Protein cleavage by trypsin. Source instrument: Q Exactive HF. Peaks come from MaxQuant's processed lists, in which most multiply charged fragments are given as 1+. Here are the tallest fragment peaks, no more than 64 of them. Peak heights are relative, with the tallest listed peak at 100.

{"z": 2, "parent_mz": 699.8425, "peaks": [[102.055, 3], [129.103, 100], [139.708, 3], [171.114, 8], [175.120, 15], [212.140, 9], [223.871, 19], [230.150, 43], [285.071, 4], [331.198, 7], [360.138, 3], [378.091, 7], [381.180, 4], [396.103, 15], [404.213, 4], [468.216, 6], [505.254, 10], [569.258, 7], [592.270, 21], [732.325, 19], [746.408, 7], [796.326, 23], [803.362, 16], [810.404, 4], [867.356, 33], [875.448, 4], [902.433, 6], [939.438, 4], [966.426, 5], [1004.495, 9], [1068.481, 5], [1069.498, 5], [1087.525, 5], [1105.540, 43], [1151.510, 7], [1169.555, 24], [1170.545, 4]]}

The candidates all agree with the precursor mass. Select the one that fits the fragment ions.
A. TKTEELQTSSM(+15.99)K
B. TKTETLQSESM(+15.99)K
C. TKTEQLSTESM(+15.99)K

A: TKTEELQTSSM(+15.99)K. How many b and y ions does each candidate match? 10 for A, 7 for B and 7 for C.

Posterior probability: 0.99
Peak assignments:
y1-H2O 129.103
b2 230.150
b10 1105.540
y10 1169.555
b2-H2O 212.140
y9-CH4SO 1004.495
y5 569.258
y7-CH4SO 746.408
y10-H2O 1151.510
b3 331.198
y4 468.216
b10-H2O 1087.525
y9 1068.481
y8-CH4SO 875.448
y4-CH4SO 404.213
y8 939.438
y3 381.180
y7 810.404
TEE internal 360.138
immonium E 102.055